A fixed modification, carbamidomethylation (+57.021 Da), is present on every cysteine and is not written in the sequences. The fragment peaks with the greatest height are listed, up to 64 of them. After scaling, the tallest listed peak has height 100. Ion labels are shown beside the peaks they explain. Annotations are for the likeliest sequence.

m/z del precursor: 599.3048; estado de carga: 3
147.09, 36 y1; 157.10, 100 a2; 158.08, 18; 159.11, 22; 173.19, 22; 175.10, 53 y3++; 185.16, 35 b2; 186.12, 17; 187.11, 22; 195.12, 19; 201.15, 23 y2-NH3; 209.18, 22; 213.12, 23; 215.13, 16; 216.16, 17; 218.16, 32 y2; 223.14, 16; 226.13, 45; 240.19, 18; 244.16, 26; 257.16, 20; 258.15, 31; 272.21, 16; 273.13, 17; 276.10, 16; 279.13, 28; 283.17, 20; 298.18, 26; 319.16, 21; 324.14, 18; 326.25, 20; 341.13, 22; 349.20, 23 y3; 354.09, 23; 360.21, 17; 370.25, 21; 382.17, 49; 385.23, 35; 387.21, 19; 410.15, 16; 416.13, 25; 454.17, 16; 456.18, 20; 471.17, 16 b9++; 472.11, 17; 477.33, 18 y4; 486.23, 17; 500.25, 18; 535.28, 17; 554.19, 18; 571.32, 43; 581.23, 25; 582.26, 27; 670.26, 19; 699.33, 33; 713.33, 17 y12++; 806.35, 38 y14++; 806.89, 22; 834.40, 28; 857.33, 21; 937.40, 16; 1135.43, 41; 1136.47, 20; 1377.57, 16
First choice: ALGELRQDGTYDKMAK
How sure: highly likely
Also possible: none
Modifications: none
Molecular formula: C76H126N22O26S
Calculated mass: 1794.8934 Da
Mass error: -0.5 ppm
Intensity explained: 25%
Bonds covered: 7 of 15
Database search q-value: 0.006
Protein: Lysine/arginine/ornithine-binding periplasmic protein (argT, P09551)
Protein positions: 235-250
Species: Escherichia coli

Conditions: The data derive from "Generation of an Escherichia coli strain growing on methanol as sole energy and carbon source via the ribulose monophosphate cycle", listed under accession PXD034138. The sample under study is from Escherichia coli. Experimental condition: material: cells. Enzymatic digestion was performed using trypsin. Data were collected on Orbitrap Fusion Lumos. Low-resolution MS/MS; allow 0.5 m/z on fragment masses.